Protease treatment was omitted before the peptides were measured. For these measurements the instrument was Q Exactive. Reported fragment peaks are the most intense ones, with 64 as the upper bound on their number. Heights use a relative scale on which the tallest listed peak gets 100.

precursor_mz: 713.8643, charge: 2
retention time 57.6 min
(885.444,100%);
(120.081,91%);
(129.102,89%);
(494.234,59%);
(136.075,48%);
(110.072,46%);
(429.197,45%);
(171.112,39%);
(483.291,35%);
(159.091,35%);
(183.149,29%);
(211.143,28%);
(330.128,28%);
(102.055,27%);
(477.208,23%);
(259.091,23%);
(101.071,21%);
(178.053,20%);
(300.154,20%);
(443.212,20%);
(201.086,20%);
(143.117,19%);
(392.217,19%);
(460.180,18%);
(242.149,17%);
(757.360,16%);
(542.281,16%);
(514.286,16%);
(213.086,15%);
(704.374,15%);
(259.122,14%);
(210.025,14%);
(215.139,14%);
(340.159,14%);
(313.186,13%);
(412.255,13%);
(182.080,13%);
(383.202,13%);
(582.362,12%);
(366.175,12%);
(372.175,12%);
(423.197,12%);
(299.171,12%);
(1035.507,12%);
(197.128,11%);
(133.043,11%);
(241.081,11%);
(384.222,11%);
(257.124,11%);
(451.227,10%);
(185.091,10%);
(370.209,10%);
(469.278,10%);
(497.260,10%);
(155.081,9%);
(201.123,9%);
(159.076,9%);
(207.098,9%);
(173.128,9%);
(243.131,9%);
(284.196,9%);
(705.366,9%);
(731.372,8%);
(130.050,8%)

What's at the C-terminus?
Tyrosine, i.e. Y.

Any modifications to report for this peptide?
No reportable modification.

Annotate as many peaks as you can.
y1 +Y = 182.08; y3 +PL = 392.22; y6 +PNQ = 731.37; y8 +PG = 885.44; b2 +VA = 171.11; b3 +E = 300.15; b4 +E = 429.20; b5 +I = 542.28; b10 = 1035.51; a2 = 143.12; a5 = 514.29; internal AEE = 330.13; internal PNQ = 340.16; internal PGPN = 366.18; internal EEI = 372.18; internal AEEI = 443.21; internal PGPNQ = 494.23; immonium Q = 101.07; immonium E = 102.06; immonium Y = 136.08

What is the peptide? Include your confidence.
1) VAEEIPGPNQPLY, 0.99

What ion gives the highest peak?
The annotation at m/z 885.444 is y8, which stands for the last 8 residues (PGPNQPLY), charge 1+.

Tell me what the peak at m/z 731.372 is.
The ion y6 gives the peak at m/z 731.372; it corresponds to the last 6 residues (PNQPLY), charge 1+.

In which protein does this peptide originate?
Gastrokine-1 (Gkn1, Q9CR36), residues 147 to 159.

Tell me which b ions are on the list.
b2, b3, b4, b5 and b10.